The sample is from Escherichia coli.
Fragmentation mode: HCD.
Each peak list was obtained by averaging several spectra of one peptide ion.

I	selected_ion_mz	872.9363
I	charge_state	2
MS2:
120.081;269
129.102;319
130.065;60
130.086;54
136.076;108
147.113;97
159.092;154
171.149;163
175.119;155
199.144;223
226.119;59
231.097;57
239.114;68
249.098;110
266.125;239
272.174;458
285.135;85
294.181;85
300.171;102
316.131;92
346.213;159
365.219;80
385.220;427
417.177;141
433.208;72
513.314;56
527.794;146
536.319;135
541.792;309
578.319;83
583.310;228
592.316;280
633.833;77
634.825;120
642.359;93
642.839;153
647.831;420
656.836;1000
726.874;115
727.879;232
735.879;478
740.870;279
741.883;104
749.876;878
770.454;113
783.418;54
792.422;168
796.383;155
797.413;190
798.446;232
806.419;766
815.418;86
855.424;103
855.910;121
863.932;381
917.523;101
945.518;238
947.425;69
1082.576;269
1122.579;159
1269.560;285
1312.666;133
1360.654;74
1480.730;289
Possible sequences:
#1 RIDKEGVFHTEWLD (confidence 0.99)
Molecular formula: C79H117N21O24
Calculated mass: 1743.8580 Da
Explained intensity: 64%
Protein's organism: Escherichia coli
Residues the ladder does not order: R1-D3, G6-V7
Peak identities:
120.081  imm(F)
159.092  imm(W)
231.097  internal-TE
239.114  internal-HT
272.174  internal-WL-CO
285.135  internal-FH
300.171  internal-WL
316.131  internal-EW
385.220  b3
417.177  internal-TEW
433.208  y3
513.314  b4
541.792  b9^2+
583.310  b10-H2O^2+
592.316  b10^2+
642.359  b5
647.831  b11-H2O^2+
656.836  b11^2+
740.870  b12-H2O^2+
749.876  b12^2+
770.454  a7
797.413  b13-H2O^2+
798.446  b7
806.419  b13^2+
863.932  p-H2O^2+
917.523  a8
945.518  b8
947.425  y7
1082.576  b9
1312.666  b11
1360.654  y11
1480.730  b12-H2O